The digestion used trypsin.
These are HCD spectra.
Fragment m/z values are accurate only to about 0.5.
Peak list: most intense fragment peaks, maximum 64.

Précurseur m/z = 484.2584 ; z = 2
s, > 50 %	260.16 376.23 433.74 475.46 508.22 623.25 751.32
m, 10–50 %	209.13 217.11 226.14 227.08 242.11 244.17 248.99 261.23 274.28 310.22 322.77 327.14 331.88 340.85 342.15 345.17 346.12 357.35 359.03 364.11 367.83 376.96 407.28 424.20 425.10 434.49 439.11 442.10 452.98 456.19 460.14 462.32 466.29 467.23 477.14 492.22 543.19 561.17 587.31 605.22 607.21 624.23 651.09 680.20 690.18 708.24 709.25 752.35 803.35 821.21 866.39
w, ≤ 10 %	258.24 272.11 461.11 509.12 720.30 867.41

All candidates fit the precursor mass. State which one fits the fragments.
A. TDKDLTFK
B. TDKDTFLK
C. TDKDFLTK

Best fit: B

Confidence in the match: 99%
Explained peaks: b2 217.11 | y2-H2O 242.11 | y2 260.16 | b3-H2O 327.14 | b3 345.17 | y6++ 376.23 | y3 407.28 | y7++ 433.74 | b4-H2O 442.10 | b4 460.14 | b4 isotope 461.11 | precursor-H2O++ 475.46 | y4 508.22 | y4 isotope 509.12 | b5-H2O 543.19 | b5 561.17 | y5-H2O 605.22 | y5 623.25 | y5 isotope 624.23 | b6 708.24 | b6 isotope 709.25 | y6 751.32 | y6 isotope 752.35 | b7-H2O 803.35 | y7 866.39 | y7 isotope 867.41